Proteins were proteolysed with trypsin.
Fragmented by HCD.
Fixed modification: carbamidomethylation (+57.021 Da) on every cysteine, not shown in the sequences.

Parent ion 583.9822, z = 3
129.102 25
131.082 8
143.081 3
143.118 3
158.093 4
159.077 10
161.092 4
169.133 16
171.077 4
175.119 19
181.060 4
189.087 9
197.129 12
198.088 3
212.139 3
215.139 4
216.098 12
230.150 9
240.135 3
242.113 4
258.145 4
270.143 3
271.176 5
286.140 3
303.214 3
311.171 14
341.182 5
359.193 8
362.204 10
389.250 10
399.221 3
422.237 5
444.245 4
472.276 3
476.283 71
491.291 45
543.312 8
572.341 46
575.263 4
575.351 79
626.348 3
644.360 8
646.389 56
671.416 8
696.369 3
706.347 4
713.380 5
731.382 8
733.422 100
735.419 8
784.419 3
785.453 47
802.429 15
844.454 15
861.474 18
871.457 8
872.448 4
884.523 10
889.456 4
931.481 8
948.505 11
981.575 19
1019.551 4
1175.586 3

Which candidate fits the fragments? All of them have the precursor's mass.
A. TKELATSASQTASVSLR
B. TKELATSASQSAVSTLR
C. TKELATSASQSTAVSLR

B, namely TKELATSASQSAVSTLR.

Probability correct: 99%
Ions assigned: 175.119 y_1+, 389.250 y_3+, 476.283 y_4+, 575.351 y_5+, 646.389 y_6+, 733.422 y_7+, 861.474 y_8+, 948.505 y_9+, 1019.551 y_10+, 696.369 y_14++, 230.150 b_2+, 359.193 b_3+, 472.276 b_4+, 543.312 b_5+, 644.360 b_6+, 731.382 b_7+, 802.429 b_8+, 889.456 b_9+, 1175.586 b_12+, 158.093 y_1-NH3+, 271.176 y_2-NH3+, 844.454 y_8-NH3+, 422.237 y_8-H2O++, 931.481 y_9-NH3+, 212.139 b_2-H2O+, 341.182 b_3-H2O+, 626.348 b_6-H2O+, 713.380 b_7-H2O+, 784.419 b_8-H2O+, 871.457 b_9-H2O+, 131.082 int. SA-CO, 159.077 int. SA, 161.092 int. TS-CO, 171.077 int. TS-H2O, 189.087 int. TS, 197.129 int. TL-H2O, 198.088 int. SQ-H2O, 215.139 int. TL, 216.098 int. SQ, 240.135 int. KE-H2O, 258.145 int. KE